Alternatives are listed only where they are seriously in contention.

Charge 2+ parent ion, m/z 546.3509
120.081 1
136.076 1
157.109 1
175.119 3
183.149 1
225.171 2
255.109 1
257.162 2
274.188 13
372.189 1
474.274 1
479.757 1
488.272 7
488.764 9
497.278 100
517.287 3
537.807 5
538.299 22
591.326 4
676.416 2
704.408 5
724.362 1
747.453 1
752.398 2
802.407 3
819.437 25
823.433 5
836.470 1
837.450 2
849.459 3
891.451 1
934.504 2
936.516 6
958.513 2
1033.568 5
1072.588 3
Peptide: RLASYLKKL [90%]
Theoretical neutral mass: 1090.6863 Da
Bond coverage: 2 of 8
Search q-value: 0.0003
Source protein: Serine/threonine-protein phosphatase 2A regulatory subunit B'' subunit alpha (PPP2R3A, Q06190)
Residues: 284-292
Identified fragments: 704.408 [b6] | 591.326 [b5] | 676.416 [a6] | 136.076 [Y immonium]

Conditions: In terms of species, the sample is from Homo sapiens. Experimental condition: material: primary tumor tissue (colon); clinical group: colorectal adenocarcinoma; extract: HLA class I peptides (W6/32 immunoprecipitation). No enzymatic digestion preceded the measurement of these peptides. Mass spectrometer used: Orbitrap Ascend.